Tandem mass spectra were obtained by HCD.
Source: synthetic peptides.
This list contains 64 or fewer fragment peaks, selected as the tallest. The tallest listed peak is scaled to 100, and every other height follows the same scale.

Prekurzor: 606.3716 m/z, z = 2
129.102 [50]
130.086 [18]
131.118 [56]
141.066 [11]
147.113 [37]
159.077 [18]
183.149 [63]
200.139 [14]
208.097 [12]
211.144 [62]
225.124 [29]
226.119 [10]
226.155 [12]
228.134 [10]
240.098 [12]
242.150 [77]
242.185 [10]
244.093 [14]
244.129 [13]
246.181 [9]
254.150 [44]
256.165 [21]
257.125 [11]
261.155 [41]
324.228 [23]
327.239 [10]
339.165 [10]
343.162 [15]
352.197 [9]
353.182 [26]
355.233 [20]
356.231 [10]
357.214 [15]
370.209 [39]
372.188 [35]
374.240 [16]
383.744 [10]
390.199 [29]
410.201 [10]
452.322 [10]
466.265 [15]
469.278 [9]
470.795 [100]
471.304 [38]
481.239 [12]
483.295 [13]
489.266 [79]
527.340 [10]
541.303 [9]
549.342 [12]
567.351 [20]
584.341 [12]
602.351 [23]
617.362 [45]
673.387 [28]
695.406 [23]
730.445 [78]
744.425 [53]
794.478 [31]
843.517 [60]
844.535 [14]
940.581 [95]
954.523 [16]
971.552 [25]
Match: GTLPLLKDQVK (99%)
Mods: none | Molecular formula: C55H98N14O16 | Calculated mass: 1210.7285 Da | Precursor error: +0.1 ppm | Explained intensity: 43% | Bonds covered: 8 of 10 | Neutral mass: 1210.729 Da
Interpreted peaks: 129.10 y1-H2O; 130.09 y1-NH3; 141.07 b2-H2O; 147.11 y1; 159.08 b2; 246.18 y2; 254.15 b3-H2O; 324.23 LPL internal; 343.16 DQV internal; 356.23 y3-H2O; 357.21 y3-NH3; 372.19 KDQ internal; 374.24 y3; 452.32 PLLK internal; 470.80 y8++; 489.27 y4; 527.34 y9++; 567.35 PLLKD internal; 617.36 y5; 695.41 PLLKDQ internal; 730.45 y6; 940.58 y8
Probable co-eluting peptide: LQQVAALVENK [z=2] - 242.15 b2; 261.16 y2; 370.21 b3; 390.20 y3; 469.28 b4; 602.35 y5; 673.39 y6; 744.43 y7; 971.55 y9